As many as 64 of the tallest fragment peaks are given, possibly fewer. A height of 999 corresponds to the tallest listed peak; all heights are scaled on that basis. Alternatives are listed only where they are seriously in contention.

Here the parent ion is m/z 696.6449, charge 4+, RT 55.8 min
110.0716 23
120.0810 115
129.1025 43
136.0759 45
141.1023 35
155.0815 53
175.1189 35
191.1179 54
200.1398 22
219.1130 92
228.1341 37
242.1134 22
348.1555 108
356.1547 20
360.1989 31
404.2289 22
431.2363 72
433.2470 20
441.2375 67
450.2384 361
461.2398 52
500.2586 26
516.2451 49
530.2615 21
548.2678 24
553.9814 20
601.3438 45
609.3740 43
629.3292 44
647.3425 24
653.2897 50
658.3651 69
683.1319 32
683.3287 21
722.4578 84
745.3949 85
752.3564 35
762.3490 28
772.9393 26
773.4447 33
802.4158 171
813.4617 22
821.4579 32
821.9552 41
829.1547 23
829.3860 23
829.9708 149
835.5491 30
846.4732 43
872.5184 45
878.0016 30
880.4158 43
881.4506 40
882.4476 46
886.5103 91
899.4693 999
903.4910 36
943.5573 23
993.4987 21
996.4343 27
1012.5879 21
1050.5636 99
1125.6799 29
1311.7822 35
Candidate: FAELSVKAGFPKGVINIIPGSGGIAGQR (prob. 99%)
Explained intensity: 79%; Backbone bonds with an ion: 19 of 27
Peak labels: 899.4693 is y10, 450.2384 is y10(2+), 802.4158 is y9, 829.9708 is b16(2+), 120.0810 is imm F, 348.1555 is b3, 1050.5636 is b10, 219.1130 is b2, 886.5103 is b17(2+), 745.3949 is y8, 431.2363 is y4, 658.3651 is y7, 441.2375 is y10-H2O(2+), 191.1179 is a2, 155.0815 is int PG, 461.2398 is b4, 882.4476 is y10-NH3, 601.3438 is y6, 629.3292 is b6-H2O, 609.3740 is int PKGVIN, 846.4732 is b8, 821.9552 is b16-NH3(2+) 13C, 228.1341 is int IN, 903.4910 is b9, 175.1189 is y1, 773.4447 is b15(2+) 13C, 821.4579 is b16-NH3(2+), 360.1989 is y3, 878.0016 is b17-NH3(2+), 772.9393 is b15(2+), 548.2678 is b5, 647.3425 is b6, 404.2289 is int KAGF, 200.1398 is int KA, 242.1134 is int PGS, 530.2615 is b5-H2O, 356.1547 is int PGSGG, 433.2470 is a4

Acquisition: Species of origin: Homo sapiens. The peptides result from digestion with trypsin. Fragmentation technique: HCD.